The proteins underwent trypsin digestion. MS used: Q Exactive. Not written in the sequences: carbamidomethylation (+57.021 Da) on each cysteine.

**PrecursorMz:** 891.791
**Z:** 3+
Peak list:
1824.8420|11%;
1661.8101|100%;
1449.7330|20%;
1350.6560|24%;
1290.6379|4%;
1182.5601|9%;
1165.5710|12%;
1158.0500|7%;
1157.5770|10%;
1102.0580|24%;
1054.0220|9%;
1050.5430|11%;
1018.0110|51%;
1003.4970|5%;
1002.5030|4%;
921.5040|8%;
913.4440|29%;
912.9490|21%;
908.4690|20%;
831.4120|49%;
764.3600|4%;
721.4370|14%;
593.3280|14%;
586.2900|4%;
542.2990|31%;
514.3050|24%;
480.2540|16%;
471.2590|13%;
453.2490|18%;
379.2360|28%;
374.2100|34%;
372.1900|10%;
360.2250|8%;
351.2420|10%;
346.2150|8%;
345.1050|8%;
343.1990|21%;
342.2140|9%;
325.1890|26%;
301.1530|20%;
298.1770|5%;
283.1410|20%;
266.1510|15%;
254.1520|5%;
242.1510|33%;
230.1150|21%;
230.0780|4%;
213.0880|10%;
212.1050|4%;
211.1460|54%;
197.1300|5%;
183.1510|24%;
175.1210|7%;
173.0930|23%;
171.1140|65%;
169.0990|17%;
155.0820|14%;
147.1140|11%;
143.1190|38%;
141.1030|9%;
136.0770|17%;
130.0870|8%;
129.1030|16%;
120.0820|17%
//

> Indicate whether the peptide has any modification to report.
No, none to report.

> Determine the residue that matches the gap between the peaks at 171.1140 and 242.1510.
The residue matching the gap of 71.0370 is alanine (A), residue mass 71.0371.

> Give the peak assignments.
120.0820 -> imm F, 129.1030 -> y1-H2O, 130.0870 -> y1-NH3, 136.0770 -> imm Y, 141.1030 -> int. PA-CO, 143.1190 -> a2, 147.1140 -> y1, 155.0820 -> int. AT-H2O, 169.0990 -> int. PA, 171.1140 -> b2, 173.0930 -> int. AT, 183.1510 -> int. PL-CO, 211.1460 -> int. PL, 212.1050 -> int. TQ-H2O, 213.0880 -> int. PD, 230.1150 -> int. TQ, 242.1510 -> b3, 266.1510 -> int. PAP, 283.1410 -> int. ATQ-H2O, 301.1530 -> int. ATQ, 325.1890 -> b4-H2O, 343.1990 -> b4, 374.2100 -> int. PLY, 379.2360 -> int. PAPL, 453.2490 -> b5-H2O, 471.2590 -> b5, 480.2540 -> y4, 542.2990 -> int. PAPLY, 586.2900 -> int. PLYPD, 593.3280 -> y5, 721.4370 -> y6, 831.4120 -> y15++, 912.9490 -> y16++, 913.4440 -> y16++ M+1, 921.5040 -> y8, 1018.0110 -> y18++, 1050.5430 -> y9, 1102.0580 -> y20++, 1157.5770 -> y21-NH3++, 1165.5710 -> y10, 1350.6560 -> y12, 1449.7330 -> y13, 1661.8101 -> y15, 1824.8420 -> y16

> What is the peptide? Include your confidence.
AVATQPAPLYPDVGQDEAEKLGFEK
Probability correct: 0.99

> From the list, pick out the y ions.
y1, y4, y5, y6, y8, y9, y10, y12, y13, y15, y16, y18 and y20.